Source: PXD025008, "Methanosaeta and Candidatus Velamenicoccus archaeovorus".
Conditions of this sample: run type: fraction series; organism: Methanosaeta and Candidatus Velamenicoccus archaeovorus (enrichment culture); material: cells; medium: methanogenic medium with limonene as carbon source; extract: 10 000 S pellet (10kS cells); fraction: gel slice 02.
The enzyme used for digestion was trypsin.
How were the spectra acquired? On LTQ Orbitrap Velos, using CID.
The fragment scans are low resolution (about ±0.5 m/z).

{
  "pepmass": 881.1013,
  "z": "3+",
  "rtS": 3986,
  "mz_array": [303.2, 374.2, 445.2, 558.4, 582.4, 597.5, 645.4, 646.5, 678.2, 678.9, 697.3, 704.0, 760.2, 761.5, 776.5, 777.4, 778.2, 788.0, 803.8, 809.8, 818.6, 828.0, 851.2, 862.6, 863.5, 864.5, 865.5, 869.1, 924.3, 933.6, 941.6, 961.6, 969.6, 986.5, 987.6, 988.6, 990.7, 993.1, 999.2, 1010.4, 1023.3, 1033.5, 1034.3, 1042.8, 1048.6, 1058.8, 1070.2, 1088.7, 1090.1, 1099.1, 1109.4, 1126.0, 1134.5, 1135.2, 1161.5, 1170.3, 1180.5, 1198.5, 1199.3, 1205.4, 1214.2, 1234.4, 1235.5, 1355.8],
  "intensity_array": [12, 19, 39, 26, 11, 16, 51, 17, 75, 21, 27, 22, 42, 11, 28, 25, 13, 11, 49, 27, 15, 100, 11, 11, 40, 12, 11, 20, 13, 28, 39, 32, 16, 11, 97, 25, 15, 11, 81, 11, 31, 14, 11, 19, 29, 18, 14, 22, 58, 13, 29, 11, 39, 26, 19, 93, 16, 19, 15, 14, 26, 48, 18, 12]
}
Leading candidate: LTPLTAYQVTFNDESGQMSIAAGAR
Chance of being right: 0.99
Modified residues: none
Calculated monoisotopic mass: 2640.2854 Da
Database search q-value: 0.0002
Neutral mass: 2640.282 Da
Marked peaks:
* 303.2 = y3
* 374.2 = y4
* 445.2 = y5
* 558.4 = y6
* 597.5 = b6
* 645.4 = y7
* 646.5 = y7 13C
* 704.0 = y14++
* 776.5 = y8
* 828.0 = y16++
* 933.6 = b17++
* 941.6 = y18++
* 961.6 = y10
* 969.6 = b9-H2O
* 987.6 = b9
* 988.6 = b9 13C
* 999.2 = b18++
* 1023.3 = y19++
* 1033.5 = b19-H2O++
* 1042.8 = b19++
* 1048.6 = y11
* 1058.8 = y20++
* 1088.7 = b10
* 1090.1 = b20-H2O++
* 1099.1 = b20++
* 1109.4 = y21++
* 1134.5 = b21++
* 1170.3 = b22++
* 1198.5 = b23++
* 1214.2 = y23++
* 1234.4 = b24++